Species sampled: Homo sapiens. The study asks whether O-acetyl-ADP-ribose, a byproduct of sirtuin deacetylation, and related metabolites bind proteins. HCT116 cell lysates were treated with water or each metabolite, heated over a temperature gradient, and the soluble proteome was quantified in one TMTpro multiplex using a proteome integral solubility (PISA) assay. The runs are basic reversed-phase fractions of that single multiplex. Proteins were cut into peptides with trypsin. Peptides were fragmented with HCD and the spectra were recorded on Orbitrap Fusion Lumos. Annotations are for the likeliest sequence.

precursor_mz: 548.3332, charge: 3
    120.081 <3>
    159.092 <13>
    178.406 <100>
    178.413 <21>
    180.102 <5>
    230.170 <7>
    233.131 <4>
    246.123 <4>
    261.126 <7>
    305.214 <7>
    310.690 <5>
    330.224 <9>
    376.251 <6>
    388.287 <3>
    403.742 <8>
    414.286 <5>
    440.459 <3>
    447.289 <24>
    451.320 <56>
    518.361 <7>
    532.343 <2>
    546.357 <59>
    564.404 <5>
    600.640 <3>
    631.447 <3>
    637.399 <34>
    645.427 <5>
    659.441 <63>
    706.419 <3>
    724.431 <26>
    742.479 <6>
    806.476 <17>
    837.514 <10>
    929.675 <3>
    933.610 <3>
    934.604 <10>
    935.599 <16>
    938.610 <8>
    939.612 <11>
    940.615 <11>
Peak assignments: 451.320 is y1 +K(tmtpro), 637.399 is y2 +W, 724.431 is y3 +S, 837.514 is y4 +L, 376.251 is b1 +(tmtpro)-A, 447.289 is b2 +A, 546.357 is b3 +V, 659.441 is b4 +L, 806.476 is b5 +M(ox), 310.690 is y2-NH3²⁺, 706.419 is y3-H2O, 742.479 is b5-CH4SO, 518.361 is a3, 631.447 is a4, 233.131 is internal LM(ox)-CO, 261.126 is internal LM(ox), 159.092 is imm W, 305.214 is tag ion
Candidate: (tmtpro)-AAVLM(ox)LSWK(tmtpro)
Match probability: 99%
Close rivals: nothing close
Precursor mass error: +0.3 ppm; Intensity explained: 59%; Bonds covered: 8 of 8; Source protein: Dipeptidyl peptidase 8 (DPP8, Q6V1X1); Position in protein: 125-133; Organism: Homo sapiens; Neutral mass: 1641.978 Da; Order not fixed by the main ion series: none